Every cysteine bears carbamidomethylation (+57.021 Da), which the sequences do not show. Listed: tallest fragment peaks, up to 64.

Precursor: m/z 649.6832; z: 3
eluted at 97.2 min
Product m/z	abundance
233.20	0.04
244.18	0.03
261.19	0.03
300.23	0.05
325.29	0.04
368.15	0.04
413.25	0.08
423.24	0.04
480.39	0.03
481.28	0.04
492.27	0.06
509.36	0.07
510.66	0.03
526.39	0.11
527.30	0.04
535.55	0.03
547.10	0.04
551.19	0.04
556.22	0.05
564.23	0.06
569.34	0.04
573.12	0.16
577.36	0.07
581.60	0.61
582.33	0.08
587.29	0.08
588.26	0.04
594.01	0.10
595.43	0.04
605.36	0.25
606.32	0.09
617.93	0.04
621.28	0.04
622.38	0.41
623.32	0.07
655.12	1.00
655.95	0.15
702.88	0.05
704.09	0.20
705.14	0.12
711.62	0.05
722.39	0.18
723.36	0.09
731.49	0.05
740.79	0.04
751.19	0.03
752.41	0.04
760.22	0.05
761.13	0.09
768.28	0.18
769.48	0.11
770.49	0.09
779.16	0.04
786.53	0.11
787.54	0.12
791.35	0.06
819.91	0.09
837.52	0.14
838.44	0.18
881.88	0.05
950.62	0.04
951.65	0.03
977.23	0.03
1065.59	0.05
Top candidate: NANILIFPNLDAGNIGYK
Confidence: 99%
Molecular formula: C89H139N23O26
Cleavages seen: 10 of 17
Protein: Phosphate acetyltransferase (pta, Q600E9)
Residues: 251-268
Protein's organism: Mesomycoplasma hyopneumoniae
Order taken from the database: N1-N3, P8-N9, A12-N14, I15-G16, Y17-K18
Fragment assignments:
b3 300.23
b4 413.25
y4 480.39
b5-NH3 509.36
b5 526.39
b5 M+1 527.30
y5-NH3 577.36
y11^2 581.60
b6-NH3 622.38
b6-NH3 M+1 623.32
y12^2 655.12
y13^2 711.62
y7 722.39
y7 M+1 723.36
y14^2 768.28
b7 786.53
b16^2 819.91
y8 837.52
y9 950.62

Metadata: Species in the dataset: Mesomycoplasma hyopneumoniae 232 and Mycoplasma feriruminatoris. Experimental condition: strain: 232; material: cells; medium: Hayflick medium without glucose with 0.5% sodium pyruvate; time: 48 h growth. Digestion enzyme: trypsin. Instrument: LTQ Orbitrap Velos; fragmentation: CID. Fragment tolerance: 0.5 m/z.